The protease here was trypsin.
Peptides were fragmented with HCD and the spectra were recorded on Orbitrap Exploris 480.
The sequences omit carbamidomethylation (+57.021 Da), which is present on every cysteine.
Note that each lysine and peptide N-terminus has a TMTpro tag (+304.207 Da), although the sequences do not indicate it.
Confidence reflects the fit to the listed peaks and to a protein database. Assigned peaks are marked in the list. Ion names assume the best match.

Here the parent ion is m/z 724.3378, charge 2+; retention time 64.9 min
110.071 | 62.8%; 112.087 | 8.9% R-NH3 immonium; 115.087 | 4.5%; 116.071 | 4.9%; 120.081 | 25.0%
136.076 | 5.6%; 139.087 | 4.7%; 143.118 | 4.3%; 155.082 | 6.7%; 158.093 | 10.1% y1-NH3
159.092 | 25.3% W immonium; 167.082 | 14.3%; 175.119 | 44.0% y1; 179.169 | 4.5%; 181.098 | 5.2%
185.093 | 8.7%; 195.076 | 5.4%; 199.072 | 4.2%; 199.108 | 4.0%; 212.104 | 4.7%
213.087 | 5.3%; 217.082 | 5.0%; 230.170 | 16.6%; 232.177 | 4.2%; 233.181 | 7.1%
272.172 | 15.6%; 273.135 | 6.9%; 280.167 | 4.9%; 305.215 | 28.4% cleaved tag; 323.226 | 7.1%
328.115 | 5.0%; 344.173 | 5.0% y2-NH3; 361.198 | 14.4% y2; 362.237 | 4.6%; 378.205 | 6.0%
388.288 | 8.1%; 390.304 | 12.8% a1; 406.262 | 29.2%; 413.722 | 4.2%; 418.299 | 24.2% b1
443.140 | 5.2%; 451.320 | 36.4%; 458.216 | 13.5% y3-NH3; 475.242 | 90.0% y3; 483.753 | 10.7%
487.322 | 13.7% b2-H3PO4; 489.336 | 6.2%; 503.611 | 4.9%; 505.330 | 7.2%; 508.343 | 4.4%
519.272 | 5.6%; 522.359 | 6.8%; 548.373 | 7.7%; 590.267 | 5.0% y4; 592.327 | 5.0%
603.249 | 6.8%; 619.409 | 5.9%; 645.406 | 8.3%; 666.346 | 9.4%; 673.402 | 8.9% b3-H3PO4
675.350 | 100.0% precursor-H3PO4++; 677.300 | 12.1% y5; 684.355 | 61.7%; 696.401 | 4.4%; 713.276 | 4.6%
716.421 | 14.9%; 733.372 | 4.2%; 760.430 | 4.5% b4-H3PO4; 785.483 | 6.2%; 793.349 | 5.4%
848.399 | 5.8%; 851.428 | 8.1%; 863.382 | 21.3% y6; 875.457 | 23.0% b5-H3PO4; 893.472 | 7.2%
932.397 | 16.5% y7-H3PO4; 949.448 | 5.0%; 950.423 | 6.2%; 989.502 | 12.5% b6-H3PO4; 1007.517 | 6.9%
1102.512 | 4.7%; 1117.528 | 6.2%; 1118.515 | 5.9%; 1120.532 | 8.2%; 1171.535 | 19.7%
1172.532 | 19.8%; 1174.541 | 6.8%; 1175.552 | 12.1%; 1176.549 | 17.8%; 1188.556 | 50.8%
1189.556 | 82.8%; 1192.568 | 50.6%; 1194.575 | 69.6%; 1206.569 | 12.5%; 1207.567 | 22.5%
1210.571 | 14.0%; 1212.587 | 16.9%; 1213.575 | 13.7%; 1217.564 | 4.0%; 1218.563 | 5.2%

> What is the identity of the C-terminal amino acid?
R (arginine).

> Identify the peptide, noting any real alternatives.
LS[Phospho]WSDNWR (0.98)

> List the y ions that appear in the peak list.
y1, y2, y3, y4, y5 and y6.